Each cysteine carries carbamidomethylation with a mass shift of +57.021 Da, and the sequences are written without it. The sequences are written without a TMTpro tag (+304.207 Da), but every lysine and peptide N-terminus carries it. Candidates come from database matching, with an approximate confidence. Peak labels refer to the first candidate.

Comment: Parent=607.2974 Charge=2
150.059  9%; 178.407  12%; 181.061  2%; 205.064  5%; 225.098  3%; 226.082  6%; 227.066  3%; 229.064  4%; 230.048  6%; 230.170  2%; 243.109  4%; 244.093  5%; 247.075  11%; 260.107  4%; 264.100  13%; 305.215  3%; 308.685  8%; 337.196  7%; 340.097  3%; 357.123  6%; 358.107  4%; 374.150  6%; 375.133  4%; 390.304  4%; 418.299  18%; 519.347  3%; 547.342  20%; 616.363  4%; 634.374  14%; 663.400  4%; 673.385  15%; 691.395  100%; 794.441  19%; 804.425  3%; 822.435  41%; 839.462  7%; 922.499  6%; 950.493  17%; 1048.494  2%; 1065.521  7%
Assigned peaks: 150.059 = y1+ +M, 264.100 = y2+ +N, 418.299 = b1+ +L, 547.342 = b2+ +E, 634.374 = b3+ +S, 691.395 = b4+ +G, 822.435 = b5+ +M, 950.493 = b6+ +Q, 247.075 = y2-NH3+, 374.150 = y3-H2O+, 375.133 = y3-NH3+, 616.363 = b3-H2O+, 673.385 = b4-H2O+, 804.425 = b5-H2O+, 390.304 = a1+, 519.347 = a2+, 663.400 = a4+, 794.441 = a5+, 922.499 = a6+, 243.109 = int(QN), 260.107 = int(MQ), 305.215 = cleaved tag
First choice: LESGMQNM
Confidence in the match: 99%
Calculated monoisotopic mass: 1212.5803 Da
Explained intensity: 78%
Bonds covered: 7 of 7
Protein: Keratin, type II cytoskeletal 8 (KRT8, P05787)
Measured neutral mass: 1212.580 Da
Specificity: one end was not made by the enzyme

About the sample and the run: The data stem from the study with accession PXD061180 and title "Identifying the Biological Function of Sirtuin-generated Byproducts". Sample species: Homo sapiens. Sample details: strain: HCT116; material: cell lysate; extract: soluble fraction after 48-58 °C heat gradient; multiplexed treatments: water control, O-acetyl-ADP-ribose, ADP-ribose, nicotinamide, NAD, AMP (1 mM each). Digestion protease: trypsin. Fragmentation by HCD; spectra measured on Orbitrap Fusion Lumos.